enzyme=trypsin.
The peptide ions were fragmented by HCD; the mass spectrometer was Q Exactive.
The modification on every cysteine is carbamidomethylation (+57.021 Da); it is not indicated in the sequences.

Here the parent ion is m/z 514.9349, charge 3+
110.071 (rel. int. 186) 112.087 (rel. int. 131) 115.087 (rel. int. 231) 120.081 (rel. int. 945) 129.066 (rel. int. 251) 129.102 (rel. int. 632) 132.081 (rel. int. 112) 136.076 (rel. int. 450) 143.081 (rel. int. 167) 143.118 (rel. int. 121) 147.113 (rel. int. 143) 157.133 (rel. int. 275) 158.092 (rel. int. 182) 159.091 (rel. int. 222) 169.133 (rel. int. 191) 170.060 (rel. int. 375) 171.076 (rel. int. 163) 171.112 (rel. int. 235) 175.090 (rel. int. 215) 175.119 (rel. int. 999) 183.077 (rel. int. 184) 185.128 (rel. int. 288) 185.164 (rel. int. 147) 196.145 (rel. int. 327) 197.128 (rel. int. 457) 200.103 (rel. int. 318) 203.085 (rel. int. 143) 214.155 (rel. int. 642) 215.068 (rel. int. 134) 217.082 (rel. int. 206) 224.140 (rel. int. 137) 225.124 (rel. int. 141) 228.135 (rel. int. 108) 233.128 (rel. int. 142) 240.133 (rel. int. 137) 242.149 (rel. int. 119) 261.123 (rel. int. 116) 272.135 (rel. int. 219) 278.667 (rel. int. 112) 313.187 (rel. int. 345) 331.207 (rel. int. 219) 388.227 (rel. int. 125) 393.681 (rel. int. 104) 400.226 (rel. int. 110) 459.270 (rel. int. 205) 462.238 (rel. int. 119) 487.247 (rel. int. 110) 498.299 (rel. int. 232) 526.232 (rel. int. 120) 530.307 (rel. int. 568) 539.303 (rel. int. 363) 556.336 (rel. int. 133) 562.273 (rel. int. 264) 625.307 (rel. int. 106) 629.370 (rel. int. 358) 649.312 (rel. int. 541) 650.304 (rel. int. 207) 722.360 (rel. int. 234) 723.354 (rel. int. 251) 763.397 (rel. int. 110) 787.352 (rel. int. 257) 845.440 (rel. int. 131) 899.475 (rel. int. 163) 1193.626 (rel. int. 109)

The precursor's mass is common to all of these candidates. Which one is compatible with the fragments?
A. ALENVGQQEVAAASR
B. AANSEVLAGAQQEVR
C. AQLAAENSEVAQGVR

C - AQLAAENSEVAQGVR. Per candidate, the matched b and y ions number 2 for A, 2 for B and 8 for C.

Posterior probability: 99%
Assignments:
- y1, 175.12
- y5, 530.31
- y6, 629.37
- b3, 313.19
- b2, 200.10
- y3, 331.21
- y4, 459.27
- b2-NH3, 183.08
- y1-NH3, 158.09
- imm. R-NH3, 112.09
- y8, 845.44